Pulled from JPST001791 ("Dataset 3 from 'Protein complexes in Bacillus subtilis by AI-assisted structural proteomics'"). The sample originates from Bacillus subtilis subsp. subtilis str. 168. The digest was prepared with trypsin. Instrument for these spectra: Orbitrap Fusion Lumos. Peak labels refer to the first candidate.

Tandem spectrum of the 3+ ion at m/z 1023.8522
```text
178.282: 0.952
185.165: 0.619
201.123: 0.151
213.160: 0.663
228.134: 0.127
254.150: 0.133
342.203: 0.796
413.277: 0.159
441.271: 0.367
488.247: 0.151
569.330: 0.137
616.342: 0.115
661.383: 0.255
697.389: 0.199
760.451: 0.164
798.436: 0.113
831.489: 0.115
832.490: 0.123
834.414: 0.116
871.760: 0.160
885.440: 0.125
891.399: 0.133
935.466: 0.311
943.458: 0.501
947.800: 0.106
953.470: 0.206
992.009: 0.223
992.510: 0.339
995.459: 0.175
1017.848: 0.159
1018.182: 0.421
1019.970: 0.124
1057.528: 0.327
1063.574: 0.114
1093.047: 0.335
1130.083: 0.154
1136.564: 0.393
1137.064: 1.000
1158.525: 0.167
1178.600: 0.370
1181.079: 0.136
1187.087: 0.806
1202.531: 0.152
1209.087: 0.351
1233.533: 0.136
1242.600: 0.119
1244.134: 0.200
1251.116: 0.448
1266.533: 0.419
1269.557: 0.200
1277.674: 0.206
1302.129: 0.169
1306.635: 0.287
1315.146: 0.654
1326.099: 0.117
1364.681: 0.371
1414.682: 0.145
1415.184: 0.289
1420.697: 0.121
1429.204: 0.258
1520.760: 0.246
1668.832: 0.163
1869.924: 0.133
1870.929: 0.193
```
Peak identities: a2 185.165; b2 213.160; int VQ 228.134; b3 342.203; a4 413.277; b4 441.271; b5 569.330; y5 661.383; b6 697.389; y6 760.451; b7 798.436; y7 831.489; y7 13C 832.490; y14++ 834.414; y16++ 935.466; y17++ 992.009; y17++ 13C 992.510; parent-H2O+++ 1017.848; parent-NH3+++ 1018.182; y18++ 1057.528; y9 1063.574; y19++ 1093.047; y20++ 1136.564; y20++ 13C 1137.064; y10 1178.600; y21++ 1187.087; y22-NH3++ 1242.600; y22++ 1251.116; y11 1277.674; y23-NH3++ 1306.635; y23++ 1315.146; y24++ 1364.681; y25-NH3++ 1420.697; y25++ 1429.204; y13 1520.760; y16 1869.924; y16 13C 1870.929
Call: LVEVQQTSAMLTTFNEVDMTAVMNLRK 0.99
Modifications: none
Explained intensity: 67%
Bonds covered: 18 of 26
Protein: Dihydrolipoyllysine-residue succinyltransferase component of 2-oxoglutarate dehydrogenase complex (odhB, P16263)
Taxon: Bacillus subtilis
Stretches of unproven order: L1-V2, N15-E16, M19-T20, M23-K27